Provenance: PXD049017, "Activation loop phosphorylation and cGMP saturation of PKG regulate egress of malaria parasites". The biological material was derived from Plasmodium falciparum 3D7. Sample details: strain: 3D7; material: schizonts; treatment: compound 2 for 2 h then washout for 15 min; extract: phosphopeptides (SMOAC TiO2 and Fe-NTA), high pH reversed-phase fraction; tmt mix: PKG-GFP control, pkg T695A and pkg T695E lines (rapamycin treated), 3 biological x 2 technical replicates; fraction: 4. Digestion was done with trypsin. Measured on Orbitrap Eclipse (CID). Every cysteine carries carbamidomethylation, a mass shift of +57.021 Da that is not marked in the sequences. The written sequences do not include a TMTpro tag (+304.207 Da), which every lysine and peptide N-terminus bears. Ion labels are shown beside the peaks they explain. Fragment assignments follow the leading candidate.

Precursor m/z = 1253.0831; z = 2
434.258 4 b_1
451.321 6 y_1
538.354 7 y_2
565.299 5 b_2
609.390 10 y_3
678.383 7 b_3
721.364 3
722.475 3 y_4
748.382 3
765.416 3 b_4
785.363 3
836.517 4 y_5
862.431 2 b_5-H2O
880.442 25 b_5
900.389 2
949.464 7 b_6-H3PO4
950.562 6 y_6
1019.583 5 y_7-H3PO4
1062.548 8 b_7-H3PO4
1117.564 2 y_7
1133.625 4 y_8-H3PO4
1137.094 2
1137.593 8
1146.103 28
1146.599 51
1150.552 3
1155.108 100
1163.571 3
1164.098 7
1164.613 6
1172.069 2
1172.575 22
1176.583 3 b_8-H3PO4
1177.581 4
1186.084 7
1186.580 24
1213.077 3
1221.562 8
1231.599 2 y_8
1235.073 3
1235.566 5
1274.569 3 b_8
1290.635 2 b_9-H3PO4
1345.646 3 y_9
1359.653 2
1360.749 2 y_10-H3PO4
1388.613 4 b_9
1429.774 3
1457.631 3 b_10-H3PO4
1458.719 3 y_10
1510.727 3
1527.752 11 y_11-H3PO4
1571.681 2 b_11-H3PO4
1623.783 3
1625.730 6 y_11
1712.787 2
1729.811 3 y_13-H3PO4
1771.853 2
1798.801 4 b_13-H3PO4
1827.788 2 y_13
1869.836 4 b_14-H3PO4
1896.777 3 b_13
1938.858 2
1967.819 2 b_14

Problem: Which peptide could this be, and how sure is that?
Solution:
  EMLSDS(+79.97)LNNS(+79.97)NNIASK (0.99)

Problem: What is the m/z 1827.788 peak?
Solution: m/z 1827.788 is assigned as y_13, that is, the last 13 residues (SDSLNNSNNIASK), charge 1+.

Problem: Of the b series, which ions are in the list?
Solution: b1, b2, b3, b4, b5, b8, b9, b13 and b14.

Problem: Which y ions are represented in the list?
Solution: y1, y2, y3, y4, y5, y6, y7, y8, y9, y10, y11 and y13.

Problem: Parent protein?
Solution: Eukaryotic translation initiation factor 3 subunit C (PF3D7_1206200, Q8I5Y3), residues 555 to 570.